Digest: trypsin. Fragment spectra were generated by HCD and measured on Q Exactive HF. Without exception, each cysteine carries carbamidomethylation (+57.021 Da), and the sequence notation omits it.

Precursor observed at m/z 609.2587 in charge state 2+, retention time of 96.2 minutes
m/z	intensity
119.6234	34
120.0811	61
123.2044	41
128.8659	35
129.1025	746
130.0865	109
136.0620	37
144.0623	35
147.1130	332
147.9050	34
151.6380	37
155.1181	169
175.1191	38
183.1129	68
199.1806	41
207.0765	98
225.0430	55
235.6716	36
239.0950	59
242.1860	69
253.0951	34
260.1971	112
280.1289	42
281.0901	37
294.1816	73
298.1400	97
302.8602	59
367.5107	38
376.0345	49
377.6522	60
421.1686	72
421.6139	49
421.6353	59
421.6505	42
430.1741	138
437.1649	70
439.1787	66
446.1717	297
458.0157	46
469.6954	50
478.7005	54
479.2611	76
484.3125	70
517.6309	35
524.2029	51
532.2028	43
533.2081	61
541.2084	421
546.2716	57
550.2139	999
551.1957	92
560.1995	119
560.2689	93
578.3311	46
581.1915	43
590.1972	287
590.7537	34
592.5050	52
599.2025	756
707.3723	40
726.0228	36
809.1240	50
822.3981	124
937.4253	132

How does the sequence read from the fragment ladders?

Neutral precursor mass: 1216.503 Da, from m/z 609.2587 at charge 2+.

Starting from water plus a proton (19.018), the y series reads from the C-terminus:
y1 147.1130: +128.0952 = K
y2 294.1816: +147.0686 = F
y4 479.2611: +185.0795 = a gap consistent with A + N, or G + Q
y5 578.3311: +99.0700 = V
y6 707.3723: +129.0412 = E
y7 822.3981: +115.0258 = D
y8 937.4253: +115.0272 = D
Gap from the last y ion to MH+: 280.08 = a stretch that the mass alone does not identify

So far the sequence reads [280.08 Da]DDEV[185.0795 Da]FK, with masses in place of the unread parts.

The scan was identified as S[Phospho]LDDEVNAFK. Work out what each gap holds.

280.08: S[Phospho]L, 280.082 by calculation
185.0795: NA, 185.080 by calculation
The whole peptide comes to 1216.501 Da, against 1216.503 measured.

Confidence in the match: confident, 99%
Fragment matches: 120.0811 is immonium F; 129.1025 is y1-H2O; 130.0865 is y1-NH3; 147.1130 is y1; 183.1129 is b2-H3PO4; 253.0951 is a2; 281.0901 is b2; 294.1816 is y2; 298.1400 is b3-H3PO4; 479.2611 is y4; 560.2689 is p-H3PO4^2; 578.3311 is y5; 707.3723 is y6; 822.3981 is y7; 937.4253 is y8